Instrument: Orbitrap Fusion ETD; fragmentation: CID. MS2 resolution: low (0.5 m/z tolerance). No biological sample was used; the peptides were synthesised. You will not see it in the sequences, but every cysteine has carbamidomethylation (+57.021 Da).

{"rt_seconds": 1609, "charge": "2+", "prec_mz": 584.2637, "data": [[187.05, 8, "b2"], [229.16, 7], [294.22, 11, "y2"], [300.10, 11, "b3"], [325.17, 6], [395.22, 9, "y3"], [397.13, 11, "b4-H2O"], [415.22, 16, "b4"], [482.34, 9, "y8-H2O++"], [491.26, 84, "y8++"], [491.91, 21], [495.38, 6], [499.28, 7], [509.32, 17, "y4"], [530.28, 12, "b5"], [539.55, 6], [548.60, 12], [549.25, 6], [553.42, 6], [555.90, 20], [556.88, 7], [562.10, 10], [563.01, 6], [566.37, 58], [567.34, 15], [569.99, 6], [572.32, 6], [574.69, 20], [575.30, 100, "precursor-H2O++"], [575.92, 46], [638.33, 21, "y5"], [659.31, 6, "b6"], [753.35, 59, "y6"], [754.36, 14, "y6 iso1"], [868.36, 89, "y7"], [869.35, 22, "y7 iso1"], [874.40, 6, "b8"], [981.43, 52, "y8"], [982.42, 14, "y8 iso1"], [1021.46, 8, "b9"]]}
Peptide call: DALDDENTFK
Estimated confidence: 0.99
Alternative assignments: none
PTMs: none | Precursor mass error: +3.2 ppm | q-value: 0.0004 | Neutral mass: 1166.513 Da | Cleavage: one end was not made by the enzyme | Order not fixed by the main ion series: D1-A2